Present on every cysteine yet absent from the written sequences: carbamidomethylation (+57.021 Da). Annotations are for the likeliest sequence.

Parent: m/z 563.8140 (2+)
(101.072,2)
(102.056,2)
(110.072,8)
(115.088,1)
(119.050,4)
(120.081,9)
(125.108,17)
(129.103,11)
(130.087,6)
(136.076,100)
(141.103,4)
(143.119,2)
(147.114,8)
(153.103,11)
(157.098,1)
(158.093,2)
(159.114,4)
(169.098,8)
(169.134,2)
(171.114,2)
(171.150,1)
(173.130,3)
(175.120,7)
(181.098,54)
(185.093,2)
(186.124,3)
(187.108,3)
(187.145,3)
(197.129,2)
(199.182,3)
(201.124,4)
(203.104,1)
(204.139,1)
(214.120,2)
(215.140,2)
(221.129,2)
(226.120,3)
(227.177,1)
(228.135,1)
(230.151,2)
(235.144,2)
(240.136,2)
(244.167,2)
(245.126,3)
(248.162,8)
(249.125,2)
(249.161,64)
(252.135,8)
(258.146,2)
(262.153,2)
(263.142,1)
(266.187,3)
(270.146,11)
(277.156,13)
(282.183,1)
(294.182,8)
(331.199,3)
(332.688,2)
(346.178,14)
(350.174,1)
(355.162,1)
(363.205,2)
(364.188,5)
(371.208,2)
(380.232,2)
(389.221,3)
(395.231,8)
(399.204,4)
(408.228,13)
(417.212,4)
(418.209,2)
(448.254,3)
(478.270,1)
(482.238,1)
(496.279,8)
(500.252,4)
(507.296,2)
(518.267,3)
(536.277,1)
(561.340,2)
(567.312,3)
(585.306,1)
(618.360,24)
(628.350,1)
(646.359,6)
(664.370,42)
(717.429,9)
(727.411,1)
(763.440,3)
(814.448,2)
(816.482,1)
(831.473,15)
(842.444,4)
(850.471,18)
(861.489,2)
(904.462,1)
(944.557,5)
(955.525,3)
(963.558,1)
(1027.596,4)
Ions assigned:
- Imm-F, 120.081
- y1-H2O+, 129.103
- y1-NH3+, 130.087
- Imm-Y, 136.076
- internal PA-CO, 141.103
- y1+, 147.114
- internal SV-CO, 159.114
- internal PA, 169.098
- internal VP-CO, 169.134
- internal IS-CO, 173.130
- internal SV, 187.108
- internal VP, 197.129
- internal IS, 201.124
- internal TF-CO, 221.129
- y2-H2O+, 230.151
- y2+, 248.162
- internal TF, 249.125
- a2+, 249.161
- internal PAT-H2O, 252.135
- internal PAT, 270.146
- b2+, 277.156
- y6++, 332.688
- b3-H2O+, 346.178
- internal TFT, 350.174
- b3+, 364.188
- y3+, 395.231
- internal PATF, 417.212
- y4-H2O+, 478.270
- y4+, 496.279
- internal PATFT, 518.267
- y5+, 567.312
- y6-H2O+, 646.359
- y6+, 664.370
- y7+, 763.440
- y8+, 850.471
- y9+, 963.558
Ranked matches:
#1 YISVPATFTK (prob. 0.99)
Modified residues: none
Chemical formula: C54H83N11O15
Bond coverage: 9 of 9
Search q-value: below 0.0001
From protein: Fre30p (FRE30, A0A1D8PTF8)
Observed mass: 1125.613 Da
Residues the ladder does not order: none

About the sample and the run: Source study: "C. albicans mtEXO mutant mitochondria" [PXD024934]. The analysed material came from Candida albicans. The sample: material: isolated mitochondria; extract: FASP trypsin digest. The digest was prepared with trypsin. The measurements used LTQ Orbitrap Elite as the mass spectrometer and HCD for fragmentation.